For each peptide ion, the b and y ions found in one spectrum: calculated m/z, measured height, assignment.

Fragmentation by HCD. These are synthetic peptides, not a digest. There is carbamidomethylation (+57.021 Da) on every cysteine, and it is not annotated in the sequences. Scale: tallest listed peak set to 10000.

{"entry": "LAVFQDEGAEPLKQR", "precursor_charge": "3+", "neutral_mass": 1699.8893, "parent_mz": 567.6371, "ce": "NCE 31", "mz_values": [175.119, 185.128, 284.197, 303.178, 321.208, 385.730, 431.265, 449.759, 514.280, 544.357, 571.794, 635.823, 641.409, 709.357, 758.891, 770.452, 794.410, 841.489, 898.510, 1027.553, 1142.580, 1270.631], "intensity_values": [1300, 5698, 1500, 800, 800, 100, 700, 800, 1500, 200, 3999, 4800, 4399, 10000, 4900, 1100, 2600, 500, 1801, 900, 1600, 300], "assignment": ["y1+", "b2+", "b3+", "y2+", "y5++", "y6++", "b4+", "y8++", "y9++", "y4+", "y10++", "y11++", "y5+", "y12++", "y13++", "y6+", "y14++", "y7+", "y8+", "y9+", "y10+", "b12+"]}

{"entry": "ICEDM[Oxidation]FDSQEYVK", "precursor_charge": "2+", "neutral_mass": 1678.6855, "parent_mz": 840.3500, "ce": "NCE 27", "mz_values": [147.113, 246.181, 274.122, 403.165, 409.245, 518.192, 538.287, 581.758, 639.271, 665.227, 666.346, 703.793, 753.378, 783.808, 812.295, 868.405, 927.322, 1014.354, 1015.473, 1142.413, 1162.509, 1271.455, 1277.535, 1406.578, 1434.519, 1533.587, 1566.609], "intensity_values": [3401, 2800, 10000, 2400, 3401, 2000, 2200, 200, 300, 1100, 1100, 300, 4700, 9102, 700, 5400, 1100, 300, 5000, 400, 2600, 900, 5298, 8301, 400, 300, 800], "assignment": ["y1+", "y2+", "b2+", "b3+", "y3+", "b4+", "y4+", "y9++", "y10++", "b5+", "y5+", "y11++", "y6+", "y12++", "b6+", "y7+", "b7+", "b8+", "y8+", "b9+", "y9+", "b10+", "y10+", "y11+", "b11+", "b12+", "y12+"]}

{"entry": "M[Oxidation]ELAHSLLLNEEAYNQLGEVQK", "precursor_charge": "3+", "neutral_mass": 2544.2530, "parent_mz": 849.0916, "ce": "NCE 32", "mz_values": [147.113, 275.171, 277.085, 343.152, 374.240, 390.169, 399.694, 456.236, 461.206, 503.282, 512.778, 539.780, 560.304, 569.800, 598.265, 634.321, 673.388, 685.297, 698.842, 798.381, 801.446, 911.466, 915.489, 936.943, 1024.550, 1078.553, 1138.593, 1149.590, 1267.635, 1278.632, 1396.678, 1407.675, 1467.715, 1521.718, 1630.778], "intensity_values": [2200, 2700, 1400, 400, 3899, 1300, 1000, 1500, 600, 1700, 1400, 300, 9302, 2100, 1400, 4099, 5898, 1801, 1600, 4299, 2700, 10000, 6499, 800, 6001, 6099, 2200, 3999, 1100, 1600, 1000, 500, 900, 500, 300], "assignment": ["y1+", "y2+", "b2+", "b6++", "y3+", "b3+", "b7++", "b8++", "b4+", "y4+", "b9++", "y9++", "y5+", "b10++", "b5+", "b11++", "y6+", "b6+", "b12++", "b7+", "y7+", "b8+", "y8+", "b16++", "b9+", "y9+", "b10+", "y10+", "b11+", "y11+", "b12+", "y12+", "b13+", "y13+", "b14+"]}